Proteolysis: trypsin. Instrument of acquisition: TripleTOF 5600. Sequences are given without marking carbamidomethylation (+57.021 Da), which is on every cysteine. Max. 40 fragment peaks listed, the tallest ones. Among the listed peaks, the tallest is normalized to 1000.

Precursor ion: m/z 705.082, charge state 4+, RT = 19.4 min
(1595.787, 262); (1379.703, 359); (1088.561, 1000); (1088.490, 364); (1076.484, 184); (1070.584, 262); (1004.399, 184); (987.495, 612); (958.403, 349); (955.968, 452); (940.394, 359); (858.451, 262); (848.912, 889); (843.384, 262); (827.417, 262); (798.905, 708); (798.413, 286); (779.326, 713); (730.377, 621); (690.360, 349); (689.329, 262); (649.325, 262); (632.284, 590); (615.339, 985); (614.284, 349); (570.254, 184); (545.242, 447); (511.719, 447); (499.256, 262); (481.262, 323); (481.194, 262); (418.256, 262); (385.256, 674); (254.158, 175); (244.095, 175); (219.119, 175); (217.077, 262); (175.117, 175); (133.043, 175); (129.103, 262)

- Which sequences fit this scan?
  {"RPGSM[Oxidation]SM[Oxidation]QDVTSEYKTEKDTEPIR": "98%"}

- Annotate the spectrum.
  * 1088.561 = y9
* 615.339 = y5
* 848.912 = y14²⁺
* 779.326 = b7
* 385.256 = y3
* 730.377 = y6
* 987.495 = y8
* 632.284 = b6
* 955.968 = y16²⁺
* 545.242 = b5
* 1379.703 = y11
* 690.360 = y11²⁺
* 958.403 = b9-CH4SO
* 798.413 = y13²⁺
* 481.194 = internal TSEY
* 1595.787 = y13
* 1004.399 = b9-H2O
* 175.117 = y1
* 254.158 = b2